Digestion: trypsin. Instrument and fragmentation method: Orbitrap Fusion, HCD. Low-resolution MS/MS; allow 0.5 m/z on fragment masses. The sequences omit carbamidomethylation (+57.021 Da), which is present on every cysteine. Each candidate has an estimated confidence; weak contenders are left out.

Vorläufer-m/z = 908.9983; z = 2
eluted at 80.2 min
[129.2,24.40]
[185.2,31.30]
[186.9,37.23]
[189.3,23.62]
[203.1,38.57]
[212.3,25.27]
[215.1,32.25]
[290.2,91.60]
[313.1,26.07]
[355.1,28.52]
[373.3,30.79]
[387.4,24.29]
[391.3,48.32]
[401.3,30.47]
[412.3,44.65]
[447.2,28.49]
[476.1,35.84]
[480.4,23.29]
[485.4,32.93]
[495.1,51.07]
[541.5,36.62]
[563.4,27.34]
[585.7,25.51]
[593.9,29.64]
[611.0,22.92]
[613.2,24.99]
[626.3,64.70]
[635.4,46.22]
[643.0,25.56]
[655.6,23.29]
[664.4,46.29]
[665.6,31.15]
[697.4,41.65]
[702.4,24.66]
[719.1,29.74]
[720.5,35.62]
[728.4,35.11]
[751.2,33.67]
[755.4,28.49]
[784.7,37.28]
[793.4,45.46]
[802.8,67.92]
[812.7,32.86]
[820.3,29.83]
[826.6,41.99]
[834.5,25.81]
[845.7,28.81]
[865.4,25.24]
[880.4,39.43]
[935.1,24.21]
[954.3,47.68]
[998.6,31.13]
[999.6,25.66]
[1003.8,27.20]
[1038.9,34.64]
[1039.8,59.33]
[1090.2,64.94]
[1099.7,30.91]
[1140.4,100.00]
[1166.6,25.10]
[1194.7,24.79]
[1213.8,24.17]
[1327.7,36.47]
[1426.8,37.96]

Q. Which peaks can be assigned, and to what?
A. 189.3: y2, 290.2: y3, 313.1: b3, 391.3: y4, 412.3: b4, 485.4: a5, 626.3: b6, 664.4: b13++, 697.4: b7, 826.6: b8, 865.4: b9-H2O, 998.6: b10, 1099.7: b11, 1194.7: b12-H2O, 1327.7: b13, 1426.8: b14

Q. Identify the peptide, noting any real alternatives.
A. KAIVTLAEGDTIDVTTGL, 0.99

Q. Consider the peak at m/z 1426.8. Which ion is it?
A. The peak at m/z 1426.8 belongs to b14, i.e. the first 14 residues (KAIVTLAEGDTIDV), charge 1+.

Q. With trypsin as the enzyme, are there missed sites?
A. Yes; the enzyme missed 1, after K1.

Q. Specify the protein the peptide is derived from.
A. Large ribosomal subunit protein uL23 (rplW, A9W4Q3), residues 81 to 98.